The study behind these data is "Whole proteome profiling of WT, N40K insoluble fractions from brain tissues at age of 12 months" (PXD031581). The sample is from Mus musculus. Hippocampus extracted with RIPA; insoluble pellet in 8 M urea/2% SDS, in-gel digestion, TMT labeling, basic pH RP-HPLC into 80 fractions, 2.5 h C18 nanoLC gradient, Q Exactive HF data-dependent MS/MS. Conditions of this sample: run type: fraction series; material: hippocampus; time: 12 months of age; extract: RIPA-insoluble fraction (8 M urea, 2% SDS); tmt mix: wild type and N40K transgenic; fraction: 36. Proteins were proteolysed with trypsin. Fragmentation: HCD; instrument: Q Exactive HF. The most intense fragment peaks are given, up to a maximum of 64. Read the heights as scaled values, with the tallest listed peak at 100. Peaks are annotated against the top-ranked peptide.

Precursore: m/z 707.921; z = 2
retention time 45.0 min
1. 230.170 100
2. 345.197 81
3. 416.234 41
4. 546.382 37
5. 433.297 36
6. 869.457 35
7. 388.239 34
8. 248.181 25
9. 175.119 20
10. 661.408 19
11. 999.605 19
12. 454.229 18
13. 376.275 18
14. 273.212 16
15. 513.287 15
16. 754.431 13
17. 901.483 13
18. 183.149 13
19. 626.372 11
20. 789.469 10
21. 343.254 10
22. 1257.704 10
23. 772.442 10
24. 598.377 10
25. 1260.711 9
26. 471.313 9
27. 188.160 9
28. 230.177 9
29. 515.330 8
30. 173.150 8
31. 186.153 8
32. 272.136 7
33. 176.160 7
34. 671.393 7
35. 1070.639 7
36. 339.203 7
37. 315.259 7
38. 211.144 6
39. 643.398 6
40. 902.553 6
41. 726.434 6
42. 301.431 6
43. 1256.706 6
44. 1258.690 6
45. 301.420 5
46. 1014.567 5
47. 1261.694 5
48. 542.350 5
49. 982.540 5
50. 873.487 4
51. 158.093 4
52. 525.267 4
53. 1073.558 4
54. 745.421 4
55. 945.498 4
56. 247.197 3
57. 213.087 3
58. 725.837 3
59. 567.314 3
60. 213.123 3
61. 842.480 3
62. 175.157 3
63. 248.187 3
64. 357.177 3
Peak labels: 376.275 y(1); 433.297 y(2); 546.382 y(3); 661.408 y(4); 789.469 y(5); 902.553 y(6); 999.605 y(7); 1070.639 y(8); 345.197 b(1); 416.234 b(2); 513.287 b(3); 626.372 b(4); 754.431 b(5); 869.457 b(6); 982.540 b(7); 643.398 y(4)-H2O; 772.442 y(5)-NH3; 388.239 a(2); 598.377 a(4); 726.434 a(5); 183.149 int(PL-CO); 211.144 int(PL); 339.203 int(PLQ); 357.177 int(LQD); 454.229 int(PLQD); 567.314 int(PLQDI); 230.170 cleaved tag
Call: [TMT6plex]-DAPLQDIGK[TMT6plex], probability 99%
Elemental formula: C57[13C]8H109N13[15N]2O19
Calculated mass: 1413.8233 Da
Explained intensity: 68%
Backbone bonds with an ion: 8 of 8
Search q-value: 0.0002
Protein: RNA-binding protein NOB1 (Nob1, Q8BW10)
Position in protein: 17-25
Taxon: Mus musculus
Measured neutral mass: 1413.827 Da
Looks chimeric with: [TMT6plex]-LQAETELINR (2+, m/z 708.41): 175.119 y(1); 471.313 b(2); 515.330 y(4); 542.350 b(3); 671.393 b(4); 745.421 y(6); 901.483 b(6); 945.498 y(8); 1014.567 b(7); 1073.558 y(9)